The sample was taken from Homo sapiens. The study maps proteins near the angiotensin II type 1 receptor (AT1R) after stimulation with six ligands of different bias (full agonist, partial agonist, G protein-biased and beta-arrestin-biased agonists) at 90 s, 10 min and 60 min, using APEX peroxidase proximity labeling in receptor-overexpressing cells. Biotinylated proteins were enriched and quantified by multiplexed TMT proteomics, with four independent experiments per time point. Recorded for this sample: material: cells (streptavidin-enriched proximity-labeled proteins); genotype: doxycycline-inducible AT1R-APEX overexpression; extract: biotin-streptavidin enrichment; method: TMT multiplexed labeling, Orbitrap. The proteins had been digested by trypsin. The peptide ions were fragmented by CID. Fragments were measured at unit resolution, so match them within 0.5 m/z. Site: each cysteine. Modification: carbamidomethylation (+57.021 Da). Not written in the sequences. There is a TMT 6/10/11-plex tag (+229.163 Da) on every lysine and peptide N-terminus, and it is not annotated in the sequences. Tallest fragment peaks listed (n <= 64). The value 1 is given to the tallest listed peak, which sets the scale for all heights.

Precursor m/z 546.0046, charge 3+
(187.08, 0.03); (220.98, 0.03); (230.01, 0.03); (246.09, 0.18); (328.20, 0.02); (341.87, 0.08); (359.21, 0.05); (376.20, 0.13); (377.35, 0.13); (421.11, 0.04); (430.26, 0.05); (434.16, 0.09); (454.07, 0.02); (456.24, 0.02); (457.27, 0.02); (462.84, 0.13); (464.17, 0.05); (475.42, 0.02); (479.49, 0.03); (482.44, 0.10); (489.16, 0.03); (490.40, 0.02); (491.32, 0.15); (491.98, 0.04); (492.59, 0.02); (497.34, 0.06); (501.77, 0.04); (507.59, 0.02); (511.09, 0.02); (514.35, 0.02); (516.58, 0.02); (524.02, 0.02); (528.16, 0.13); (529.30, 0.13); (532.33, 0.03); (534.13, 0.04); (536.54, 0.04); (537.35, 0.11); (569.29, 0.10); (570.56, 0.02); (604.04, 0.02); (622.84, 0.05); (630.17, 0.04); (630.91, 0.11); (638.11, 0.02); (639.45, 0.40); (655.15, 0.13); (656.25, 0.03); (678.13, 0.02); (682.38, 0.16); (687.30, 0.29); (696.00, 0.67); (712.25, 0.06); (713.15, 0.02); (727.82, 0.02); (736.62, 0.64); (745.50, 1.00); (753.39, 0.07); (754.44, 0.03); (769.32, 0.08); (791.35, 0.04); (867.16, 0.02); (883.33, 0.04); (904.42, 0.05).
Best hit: LIILANGGPQALVQ
Match confidence: probable, 90%
Modified residues: only the fixed ones | Precursor mass error: -0.2 ppm | Cleavages seen: 11 of 13 | From protein: Junction plakoglobin (JUP, P14923) | Species: Homo sapiens | Precursor neutral mass: 1634.992 Da | Peptide ends: one end was not made by the enzyme
Annotation: 246.09 [y2]; 359.21 [y3]; 377.35 [b5^2]; 430.26 [y4]; 434.16 [b6^2]; 456.24 [b2]; 462.84 [b7^2]; 482.44 [b8-H2O^2]; 491.32 [b8^2]; 569.29 [b3]; 639.45 [b11^2]; 655.15 [y6]; 656.25 [y6 iso1]; 682.38 [b4]; 687.30 [b12-H2O^2 or b12-NH3^2]; 696.00 [b12^2]; 712.25 [y7]; 713.15 [y7 iso1]; 736.62 [b13-H2O^2]; 745.50 [b13^2]; 753.39 [b5]; 754.44 [b5 iso1]; 769.32 [y8]; 883.33 [y9]